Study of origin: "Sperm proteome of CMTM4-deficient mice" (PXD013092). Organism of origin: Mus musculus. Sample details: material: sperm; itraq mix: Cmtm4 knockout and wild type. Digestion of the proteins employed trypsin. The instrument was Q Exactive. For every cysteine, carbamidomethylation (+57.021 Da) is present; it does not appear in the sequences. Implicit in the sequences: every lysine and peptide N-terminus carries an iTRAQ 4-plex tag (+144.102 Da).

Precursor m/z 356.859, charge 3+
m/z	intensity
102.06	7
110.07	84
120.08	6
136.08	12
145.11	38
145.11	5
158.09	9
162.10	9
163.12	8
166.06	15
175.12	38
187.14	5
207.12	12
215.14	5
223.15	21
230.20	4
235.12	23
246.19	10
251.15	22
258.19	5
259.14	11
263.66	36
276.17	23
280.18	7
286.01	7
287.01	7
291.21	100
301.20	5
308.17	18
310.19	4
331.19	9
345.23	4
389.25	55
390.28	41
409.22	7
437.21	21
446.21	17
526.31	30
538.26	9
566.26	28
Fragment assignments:
ion	m/z
y(1) +R	175.12
y(2) +T	276.17
y(3) +L	389.25
y(4) +H	526.31
y(4)^2	263.66
b(1) +W	331.19
b(2) +D	446.21
y(1)-NH3	158.09
y(2)-NH3	259.14
internal-LT-CO	187.14
internal-PH-CO	207.12
internal-LT	215.14
internal-HL-CO	223.15
internal-PH	235.12
internal-HL	251.15
imm(H)	110.07
whole tag	145.11
Possible identities:
  WDPHLTR [90%]
Calculated mass: 1067.5634 Da
Backbone bonds with an ion: 6 of 6
From protein: Mannosyl-oligosaccharide glucosidase (Mogs, Q80UM7)
Position in protein: 459-465
Order taken from the database: none